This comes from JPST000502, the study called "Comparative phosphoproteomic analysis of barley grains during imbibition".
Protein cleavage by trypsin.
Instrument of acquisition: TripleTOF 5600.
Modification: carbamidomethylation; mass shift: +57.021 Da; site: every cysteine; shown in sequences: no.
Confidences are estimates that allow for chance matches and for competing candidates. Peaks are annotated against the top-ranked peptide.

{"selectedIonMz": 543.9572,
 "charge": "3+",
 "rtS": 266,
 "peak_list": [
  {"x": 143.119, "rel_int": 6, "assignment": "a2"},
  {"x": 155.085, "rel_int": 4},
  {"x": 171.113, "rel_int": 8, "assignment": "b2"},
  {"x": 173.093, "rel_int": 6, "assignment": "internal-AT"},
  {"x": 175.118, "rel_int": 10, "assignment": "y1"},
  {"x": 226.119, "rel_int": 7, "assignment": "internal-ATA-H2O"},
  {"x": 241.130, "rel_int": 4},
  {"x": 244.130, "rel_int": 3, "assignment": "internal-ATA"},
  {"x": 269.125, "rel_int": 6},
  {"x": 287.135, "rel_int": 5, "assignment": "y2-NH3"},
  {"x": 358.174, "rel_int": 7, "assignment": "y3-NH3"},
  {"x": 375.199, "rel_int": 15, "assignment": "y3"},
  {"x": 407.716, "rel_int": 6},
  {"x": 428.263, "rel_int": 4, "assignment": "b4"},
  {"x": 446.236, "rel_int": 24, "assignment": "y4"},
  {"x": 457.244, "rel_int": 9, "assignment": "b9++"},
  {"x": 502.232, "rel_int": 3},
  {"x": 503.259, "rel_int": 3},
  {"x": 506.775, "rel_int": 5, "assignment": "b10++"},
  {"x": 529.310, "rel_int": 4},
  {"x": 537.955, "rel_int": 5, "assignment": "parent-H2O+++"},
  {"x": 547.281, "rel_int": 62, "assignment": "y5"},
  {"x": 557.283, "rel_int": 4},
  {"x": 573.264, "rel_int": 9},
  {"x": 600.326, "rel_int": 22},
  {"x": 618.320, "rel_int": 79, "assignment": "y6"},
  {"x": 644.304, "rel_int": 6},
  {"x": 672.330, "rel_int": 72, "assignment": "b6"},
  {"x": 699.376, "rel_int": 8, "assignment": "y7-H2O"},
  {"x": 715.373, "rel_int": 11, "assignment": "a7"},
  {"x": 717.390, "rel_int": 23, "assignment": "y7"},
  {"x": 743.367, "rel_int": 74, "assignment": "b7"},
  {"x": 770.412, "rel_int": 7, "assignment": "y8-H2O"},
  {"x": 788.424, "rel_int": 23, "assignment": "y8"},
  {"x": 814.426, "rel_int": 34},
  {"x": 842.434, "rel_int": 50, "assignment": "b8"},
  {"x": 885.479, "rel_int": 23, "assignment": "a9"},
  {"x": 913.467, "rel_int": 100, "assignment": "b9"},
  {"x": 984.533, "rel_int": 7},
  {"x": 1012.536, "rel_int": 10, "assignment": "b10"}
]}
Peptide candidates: {"VATREDAVAVATAAER": "99%"}
Formula: C67H116N22O25
Theoretical neutral mass: 1628.8482 Da
Error: +1.0 ppm
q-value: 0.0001
Order taken from the database: V1-A2, T3-R4, E5-D6, A14-E15